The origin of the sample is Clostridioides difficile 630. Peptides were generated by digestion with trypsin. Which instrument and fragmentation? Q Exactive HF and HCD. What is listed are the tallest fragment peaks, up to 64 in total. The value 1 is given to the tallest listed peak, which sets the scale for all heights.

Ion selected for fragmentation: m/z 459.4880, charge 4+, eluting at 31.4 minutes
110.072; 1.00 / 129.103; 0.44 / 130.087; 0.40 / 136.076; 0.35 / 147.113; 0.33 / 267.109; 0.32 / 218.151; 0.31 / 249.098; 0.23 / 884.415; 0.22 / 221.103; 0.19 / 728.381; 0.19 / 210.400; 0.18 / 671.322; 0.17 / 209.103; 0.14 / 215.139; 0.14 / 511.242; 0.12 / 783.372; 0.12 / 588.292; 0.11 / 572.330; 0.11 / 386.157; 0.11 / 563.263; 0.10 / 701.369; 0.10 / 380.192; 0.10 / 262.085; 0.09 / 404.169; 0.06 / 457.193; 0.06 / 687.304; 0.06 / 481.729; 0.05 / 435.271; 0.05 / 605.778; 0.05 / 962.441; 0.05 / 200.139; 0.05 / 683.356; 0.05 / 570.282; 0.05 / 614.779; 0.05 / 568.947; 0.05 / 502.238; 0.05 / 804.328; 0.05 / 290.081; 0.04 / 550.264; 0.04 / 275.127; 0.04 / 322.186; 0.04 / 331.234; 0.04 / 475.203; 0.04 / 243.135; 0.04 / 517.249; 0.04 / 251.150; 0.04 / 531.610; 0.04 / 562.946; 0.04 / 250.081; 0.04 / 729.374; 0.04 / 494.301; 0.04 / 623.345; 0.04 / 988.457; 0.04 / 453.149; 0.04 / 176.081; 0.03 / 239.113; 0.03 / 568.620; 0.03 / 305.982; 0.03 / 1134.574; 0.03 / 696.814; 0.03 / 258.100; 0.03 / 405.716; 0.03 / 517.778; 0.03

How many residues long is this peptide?
It contains 15 residues.

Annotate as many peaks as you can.
- 147.113: y1 +K
- 218.151: y2 +A
- 331.234: y3 +L
- 494.301: y4 +Y
- 623.345: y5 +E
- 783.372: y6 +C(+57.02)
- 884.415: y7 +T
- 511.242: y8^2 +H
- 1134.574: y9 +L
- 728.381: y12^2 +HAI
- 531.610: y13^3 +H
- 243.135: b2 +IE
- 380.192: b3 +H
- 517.249: b4 +H
- 588.292: b5 +A
- 701.369: b6 +I
- 671.322: b11^2
- 502.238: b12^3 +Y
- 129.103: y1-18
- 130.087: y1-17
- 200.139: y2-18
- 570.282: b5-18
- 683.356: b6-18
- 517.778: b9-18^2
- 215.139: a2
- 209.103: internal HA
- 221.103: internal HT-18
- 239.113: internal HT
- 249.098: internal EH-18
- 251.150: internal LH
- 262.085: internal TC(+57.02)
- 267.109: internal EH
- 275.127: internal HH
- 290.081: internal C(+57.02)E
- 322.186: internal HAI
- 386.157: internal EHH-18
- 404.169: internal EHH
- 435.271: internal HAIL
- 475.203: internal EHHA
- 110.072: imm(H)
- 136.076: imm(Y)

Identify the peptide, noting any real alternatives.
{"IEHHAILHTC(+57.02)EYLAK": "secure"}

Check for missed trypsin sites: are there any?
No missed sites.